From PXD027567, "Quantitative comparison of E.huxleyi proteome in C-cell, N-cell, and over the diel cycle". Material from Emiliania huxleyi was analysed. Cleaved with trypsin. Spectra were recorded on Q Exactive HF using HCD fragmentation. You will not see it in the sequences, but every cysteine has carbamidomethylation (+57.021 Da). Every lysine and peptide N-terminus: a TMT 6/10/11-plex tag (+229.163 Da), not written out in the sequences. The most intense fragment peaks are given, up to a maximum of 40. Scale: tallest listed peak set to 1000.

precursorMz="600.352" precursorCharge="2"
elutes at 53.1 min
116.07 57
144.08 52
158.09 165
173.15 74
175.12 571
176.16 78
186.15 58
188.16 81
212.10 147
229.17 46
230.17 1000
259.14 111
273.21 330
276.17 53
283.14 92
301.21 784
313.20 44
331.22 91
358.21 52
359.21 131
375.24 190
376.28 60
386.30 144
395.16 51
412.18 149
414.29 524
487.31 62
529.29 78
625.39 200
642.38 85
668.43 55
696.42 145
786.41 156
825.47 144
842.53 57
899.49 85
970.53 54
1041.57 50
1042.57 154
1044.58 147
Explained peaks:
mz,ion
158.09,y1-NH3
175.12,y1
212.10,int. PN
230.17,whole tag
259.14,y2-NH3
273.21,a1
276.17,y2
283.14,int. PNA
301.21,b1
358.21,y3-NH3
375.24,y3
386.30,a2
412.18,int. PNAE
414.29,b2
625.39,b4
668.43,a5
696.42,b5
786.41,y7
825.47,b6
899.49,y8
Rank 1: ALPNAEVTR 0.99
Modified residues: only the fixed ones
Cleavages seen: 7 of 8
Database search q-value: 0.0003
Protein match: Uncharacterized protein (EMIHUDRAFT_114164, R1D0V2)
Position in protein: 52-60
Species: Emiliania huxleyi